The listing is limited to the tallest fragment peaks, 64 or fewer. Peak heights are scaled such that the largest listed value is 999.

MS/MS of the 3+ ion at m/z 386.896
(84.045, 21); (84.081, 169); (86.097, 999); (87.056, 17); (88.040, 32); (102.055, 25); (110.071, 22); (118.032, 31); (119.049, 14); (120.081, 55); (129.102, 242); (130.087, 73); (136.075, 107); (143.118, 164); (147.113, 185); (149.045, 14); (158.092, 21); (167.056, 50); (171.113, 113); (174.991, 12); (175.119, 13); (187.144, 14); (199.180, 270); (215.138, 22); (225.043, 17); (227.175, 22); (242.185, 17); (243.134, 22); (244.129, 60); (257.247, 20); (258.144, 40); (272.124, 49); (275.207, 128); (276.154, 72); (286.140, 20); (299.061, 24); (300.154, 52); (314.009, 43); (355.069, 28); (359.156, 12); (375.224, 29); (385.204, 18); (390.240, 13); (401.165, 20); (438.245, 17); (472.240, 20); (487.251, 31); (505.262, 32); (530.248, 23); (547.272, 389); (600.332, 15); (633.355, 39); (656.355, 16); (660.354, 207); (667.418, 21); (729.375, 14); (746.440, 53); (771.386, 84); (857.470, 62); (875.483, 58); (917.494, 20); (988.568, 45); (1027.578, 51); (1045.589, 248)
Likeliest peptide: LGLELKDDKK (confident)
Calculated monoisotopic mass: 1157.6656 Da
Measured neutral mass: 1157.666 Da
Order not fixed by the main ion series: none
Peak assignments: 84.05 imm. E-H2O, 84.08 imm. K-NH3, 86.10 imm. L/I, 88.04 imm. D, 102.06 imm. E, 129.10 y1-H2O, 130.09 y1-NH3, 143.12 a2, 147.11 y1, 171.11 b2, 215.14 internal-LE-CO, 242.19 internal-LK, 243.13 internal-LE, 244.13 y4-H2O++, 275.21 y2, 300.15 internal-GLE, 359.16 internal-KDD, 438.25 y7++, 472.24 internal-LKDD, 487.25 y4-H2O, 505.26 y4, 633.36 y5, 746.44 y6, 857.47 y7-H2O, 875.48 y7, 988.57 y8, 1027.58 y9-H2O, 1045.59 y9

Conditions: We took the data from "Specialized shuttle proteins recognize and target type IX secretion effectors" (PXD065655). The sample comes from Flavobacterium johnsoniae. Conditions of this sample: strain: CJ1827 (streptomycin-resistant derivative of ATCC 17061); material: cell lysate; medium: Casitone Yeast Extract (CYE); extract: anti-GFP co-immunoprecipitation after DSSO cross-linking. The peptides come from proteins digested with trypsin. For these measurements the instrument was Q Exactive Plus. Multiply charged fragments may be listed at their singly charged m/z, since the data were charge-deconvoluted.